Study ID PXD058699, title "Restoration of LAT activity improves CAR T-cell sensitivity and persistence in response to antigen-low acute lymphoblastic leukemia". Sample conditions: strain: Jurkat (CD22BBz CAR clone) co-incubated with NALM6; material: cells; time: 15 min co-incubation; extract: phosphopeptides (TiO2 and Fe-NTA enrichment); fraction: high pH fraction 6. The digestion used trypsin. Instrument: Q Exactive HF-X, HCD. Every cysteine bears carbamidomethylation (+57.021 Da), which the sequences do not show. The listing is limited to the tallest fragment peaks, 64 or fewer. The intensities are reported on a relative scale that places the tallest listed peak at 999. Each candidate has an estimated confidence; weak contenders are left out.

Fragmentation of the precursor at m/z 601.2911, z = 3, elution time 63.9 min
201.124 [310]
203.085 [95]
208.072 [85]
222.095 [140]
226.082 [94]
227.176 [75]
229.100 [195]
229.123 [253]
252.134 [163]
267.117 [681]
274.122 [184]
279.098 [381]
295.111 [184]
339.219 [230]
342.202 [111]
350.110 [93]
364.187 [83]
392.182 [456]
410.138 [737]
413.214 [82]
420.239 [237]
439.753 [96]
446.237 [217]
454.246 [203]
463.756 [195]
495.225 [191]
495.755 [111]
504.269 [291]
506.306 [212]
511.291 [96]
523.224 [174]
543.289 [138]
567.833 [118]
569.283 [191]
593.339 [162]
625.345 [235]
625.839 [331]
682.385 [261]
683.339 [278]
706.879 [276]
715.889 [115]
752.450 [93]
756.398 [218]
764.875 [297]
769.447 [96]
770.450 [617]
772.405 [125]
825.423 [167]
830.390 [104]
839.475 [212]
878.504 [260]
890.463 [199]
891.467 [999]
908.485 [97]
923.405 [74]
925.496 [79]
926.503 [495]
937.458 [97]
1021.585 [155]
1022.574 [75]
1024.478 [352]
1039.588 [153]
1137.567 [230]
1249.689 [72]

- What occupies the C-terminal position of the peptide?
  K, that is, lysine.

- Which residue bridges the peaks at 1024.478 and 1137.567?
  Subtraction gives 113.089, which matches the residue mass of leucine or isoleucine (L/I) (113.084).

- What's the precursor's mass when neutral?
  By the relation M = (m/z − 1.00728) × 3, M is 1800.851 Da.

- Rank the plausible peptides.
  1) AAMYDIISS(ph)PSK(+4)DSTK(+4), probability 98%

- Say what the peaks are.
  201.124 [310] n/a
203.085 [95] n/a
208.072 [85] n/a
222.095 [140] n/a
226.082 [94] n/a
227.176 [75] n/a
229.100 [195] n/a
229.123 [253] n/a
252.134 [163] n/a
267.117 [681] n/a
274.122 [184] b3
279.098 [381] n/a
295.111 [184] n/a
339.219 [230] y3
342.202 [111] int DII
350.110 [93] n/a
364.187 [83] n/a
392.182 [456] int YDI
410.138 [737] int MYD
413.214 [82] n/a
420.239 [237] y8-H3PO4²⁺
439.753 [96] n/a
446.237 [217] n/a
454.246 [203] y4
463.756 [195] y9-H3PO4²⁺
495.225 [191] n/a
495.755 [111] n/a
504.269 [291] n/a
506.306 [212] n/a
511.291 [96] n/a
523.224 [174] int MYDI
543.289 [138] n/a
567.833 [118] n/a
569.283 [191] y10²⁺
593.339 [162] n/a
625.345 [235] n/a
625.839 [331] y11²⁺
682.385 [261] n/a
683.339 [278] y12²⁺
706.879 [276] n/a
715.889 [115] y13-H3PO4²⁺
752.450 [93] y7-H2O
756.398 [218] n/a
764.875 [297] y13²⁺
769.447 [96] n/a
770.450 [617] y7
772.405 [125] n/a
825.423 [167] n/a
830.390 [104] y14²⁺
839.475 [212] y8-H3PO4
878.504 [260] n/a
890.463 [199] n/a
891.467 [999] n/a
908.485 [97] n/a
923.405 [74] n/a
925.496 [79] n/a
926.503 [495] y9-H3PO4
937.458 [97] y8
1021.585 [155] n/a
1022.574 [75] n/a
1024.478 [352] y9
1039.588 [153] y10-H3PO4
1137.567 [230] y10
1249.689 [72] n/a